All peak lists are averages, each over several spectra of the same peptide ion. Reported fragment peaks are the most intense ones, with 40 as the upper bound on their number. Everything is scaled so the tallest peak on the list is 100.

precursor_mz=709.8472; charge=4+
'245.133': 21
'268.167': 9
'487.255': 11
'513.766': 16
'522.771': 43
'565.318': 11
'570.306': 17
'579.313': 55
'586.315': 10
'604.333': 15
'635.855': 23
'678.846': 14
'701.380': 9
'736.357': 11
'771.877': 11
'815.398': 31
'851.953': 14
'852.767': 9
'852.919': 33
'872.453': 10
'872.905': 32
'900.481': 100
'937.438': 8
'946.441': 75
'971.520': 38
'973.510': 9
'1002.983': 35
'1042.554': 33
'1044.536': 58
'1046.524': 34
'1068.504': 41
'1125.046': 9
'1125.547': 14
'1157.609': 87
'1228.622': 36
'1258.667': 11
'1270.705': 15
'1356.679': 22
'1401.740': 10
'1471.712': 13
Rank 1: TQTGALIM[Oxidation]IFDSADGAADAAPAQAEEKK [0.90]
Modifications: oxidation on M8
Chemical formula: C120H194N32O45S
Share of listed intensity explained: 45%
Interpreted peaks: 604.333 y5, 678.846 y14(2+), 736.357 y15(2+), 771.877 y16(2+), 815.398 y17(2+), 872.905 y18(2+), 900.481 y8, 937.438 y19-18(2+), 946.441 y19(2+), 971.520 y9, 1002.983 y20(2+), 1042.554 y10, 1228.622 y12, 1356.679 y14, 1471.712 y15

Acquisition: The sample was sourced from Escherichia coli. Fragmentation used: HCD.